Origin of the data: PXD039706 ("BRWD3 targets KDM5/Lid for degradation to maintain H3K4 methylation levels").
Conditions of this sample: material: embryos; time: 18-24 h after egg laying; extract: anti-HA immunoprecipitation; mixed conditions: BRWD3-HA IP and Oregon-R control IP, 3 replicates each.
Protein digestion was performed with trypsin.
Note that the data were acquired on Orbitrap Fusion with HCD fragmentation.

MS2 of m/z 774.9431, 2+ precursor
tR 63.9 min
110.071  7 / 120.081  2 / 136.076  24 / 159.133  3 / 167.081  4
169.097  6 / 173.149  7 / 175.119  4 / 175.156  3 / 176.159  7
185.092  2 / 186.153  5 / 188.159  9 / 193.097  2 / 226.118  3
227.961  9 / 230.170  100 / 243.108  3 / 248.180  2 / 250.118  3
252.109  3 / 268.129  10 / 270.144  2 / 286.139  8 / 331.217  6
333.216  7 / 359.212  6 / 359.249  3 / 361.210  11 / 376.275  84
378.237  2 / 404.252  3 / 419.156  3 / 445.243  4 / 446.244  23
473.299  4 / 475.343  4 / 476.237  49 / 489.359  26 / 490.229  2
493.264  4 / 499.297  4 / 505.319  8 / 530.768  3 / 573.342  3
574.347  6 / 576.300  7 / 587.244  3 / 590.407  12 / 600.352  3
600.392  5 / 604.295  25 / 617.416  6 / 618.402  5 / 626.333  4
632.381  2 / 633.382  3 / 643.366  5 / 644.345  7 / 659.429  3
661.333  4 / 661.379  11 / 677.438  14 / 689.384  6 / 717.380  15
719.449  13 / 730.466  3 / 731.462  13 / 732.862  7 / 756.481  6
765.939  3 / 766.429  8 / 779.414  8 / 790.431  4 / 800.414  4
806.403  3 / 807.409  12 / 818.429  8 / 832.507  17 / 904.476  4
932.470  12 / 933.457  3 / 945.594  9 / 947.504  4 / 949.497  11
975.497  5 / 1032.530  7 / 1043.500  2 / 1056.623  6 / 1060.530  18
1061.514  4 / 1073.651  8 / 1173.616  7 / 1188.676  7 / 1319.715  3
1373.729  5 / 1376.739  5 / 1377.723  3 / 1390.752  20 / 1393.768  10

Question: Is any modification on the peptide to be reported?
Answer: Yes, report a TMT 6/10/11-plex tag on the N-terminus and a TMT 6/10/11-plex tag on K9.

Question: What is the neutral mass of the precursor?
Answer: Applying (m/z − 1.00728) × 2 yields 1547.872 Da.

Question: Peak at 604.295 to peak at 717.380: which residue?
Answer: The peaks are 113.085 apart, matching leucine or isoleucine (L/I) with residue mass 113.084.

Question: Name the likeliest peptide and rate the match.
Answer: [+229.1629]-MDQLTNQLK[+229.1629]
Probability: 99%

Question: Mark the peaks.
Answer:
230.170  intact tag
376.275  y1
476.237  b2
489.359  y2
604.295  b3
1060.530  b7
832.507  y5
717.380  b4
731.462  y4
932.470  b6
361.210  b1
945.594  y6
1073.651  y7
766.429  parent-NH3++
818.429  b5
1173.616  b8
576.300  a3
333.216  a1
1032.530  a7
1188.676  y8
1056.623  y7-NH3
617.416  y3
689.384  a4
600.392  y3-NH3
473.299  y6++
904.476  a6
790.431  a5
800.414  b5-H2O
765.939  parent-H2O++
243.108  int. NQ
359.249  y1-NH3
1043.500  b7-NH3

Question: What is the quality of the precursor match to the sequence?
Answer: The theoretical value, m/z 774.9446, yields a relative error of -2.0 ppm.